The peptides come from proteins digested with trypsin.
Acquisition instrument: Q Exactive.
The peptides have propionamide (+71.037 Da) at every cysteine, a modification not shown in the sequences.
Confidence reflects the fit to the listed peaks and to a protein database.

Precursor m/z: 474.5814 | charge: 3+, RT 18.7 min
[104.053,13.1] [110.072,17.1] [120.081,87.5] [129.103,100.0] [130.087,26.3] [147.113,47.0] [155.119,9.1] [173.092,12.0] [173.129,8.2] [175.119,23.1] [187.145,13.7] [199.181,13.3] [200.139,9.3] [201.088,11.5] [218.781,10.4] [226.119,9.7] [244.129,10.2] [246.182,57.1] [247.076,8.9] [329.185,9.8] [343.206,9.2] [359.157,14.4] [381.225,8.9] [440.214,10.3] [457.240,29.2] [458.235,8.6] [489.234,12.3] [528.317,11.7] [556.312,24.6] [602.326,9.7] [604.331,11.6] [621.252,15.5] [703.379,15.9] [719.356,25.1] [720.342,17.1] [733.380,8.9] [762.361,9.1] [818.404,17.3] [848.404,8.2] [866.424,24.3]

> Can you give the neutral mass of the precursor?
It is 1420.722 Da, since (m/z − 1.00728) × 3 gives that value.

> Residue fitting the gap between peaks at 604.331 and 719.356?
A gap of 115.025 fits aspartate (D), residue mass 115.027.

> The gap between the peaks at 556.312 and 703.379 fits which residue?
The gap is 147.067, which matches phenylalanine (F), residue mass 147.068.

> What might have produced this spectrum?
KAEAGVFDDKDVK (99%)

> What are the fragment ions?
129.103: y1-18; 120.081: immonium F; 246.182: y2; 147.113: y1; 457.240: b5; 130.087: y1-17; 719.356: y6; 556.312: b6; 866.424: y7; 818.404: b8; 703.379: b7; 359.157: int(DDK); 173.092: int(AE-28); 528.317: a6; 604.331: y5; 201.088: int(AE); 440.214: b5-17; 244.129: int(DK); 329.185: b3; 200.139: b2

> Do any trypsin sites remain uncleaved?
Number missed: 2, directly after K1 and K10.